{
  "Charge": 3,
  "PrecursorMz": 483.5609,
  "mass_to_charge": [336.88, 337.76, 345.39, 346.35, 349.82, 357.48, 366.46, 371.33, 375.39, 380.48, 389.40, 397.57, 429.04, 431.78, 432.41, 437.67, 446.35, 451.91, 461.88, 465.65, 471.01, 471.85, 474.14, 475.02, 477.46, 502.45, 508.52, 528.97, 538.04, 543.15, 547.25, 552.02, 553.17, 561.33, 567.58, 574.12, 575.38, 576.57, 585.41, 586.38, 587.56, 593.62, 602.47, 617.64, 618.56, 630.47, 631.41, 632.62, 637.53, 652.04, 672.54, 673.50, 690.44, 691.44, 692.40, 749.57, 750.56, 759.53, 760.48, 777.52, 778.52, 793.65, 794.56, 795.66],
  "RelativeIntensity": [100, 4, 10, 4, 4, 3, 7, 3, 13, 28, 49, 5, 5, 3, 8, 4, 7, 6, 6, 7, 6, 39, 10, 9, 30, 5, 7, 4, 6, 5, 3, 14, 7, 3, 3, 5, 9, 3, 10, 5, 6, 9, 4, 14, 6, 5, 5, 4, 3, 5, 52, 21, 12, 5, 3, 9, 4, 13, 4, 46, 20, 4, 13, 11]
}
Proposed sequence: FHFEESPEAVEK
Est. probability: 99%
Modifications: none; Elemental formula: C66H93N15O22; Precursor mass error: -0.8 ppm; Cleavages seen: 7 of 11; Neutral mass: 1447.661 Da
Peak labels: 375.39 [y3], 446.35 [y4], 575.38 [y5], 672.54 [y6], 336.88 [y6++], 759.53 [y7], 432.41 [b3], 561.33 [b4], 690.44 [b5], 777.52 [b6], 389.40 [b6++], 380.48 [y7++ or b6-H2O++], 576.57 [y5 13C], 673.50 [y6 13C], 691.44 [b5 13C], 760.48 [y7 13C], 778.52 [b6 13C]

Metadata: The sample was sourced from Selaginella moellendorffii. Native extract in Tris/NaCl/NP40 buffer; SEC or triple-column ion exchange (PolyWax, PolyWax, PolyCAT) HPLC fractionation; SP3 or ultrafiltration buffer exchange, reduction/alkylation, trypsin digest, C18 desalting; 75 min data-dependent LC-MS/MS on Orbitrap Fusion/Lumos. Experimental condition: run type: fraction series; material: green tissue; extract: native protein extract, size exclusion chromatography; fraction: SEC fraction 23. Digestion protease: trypsin. Which instrument? Orbitrap Fusion Lumos. Fragment tolerance: 0.5 m/z.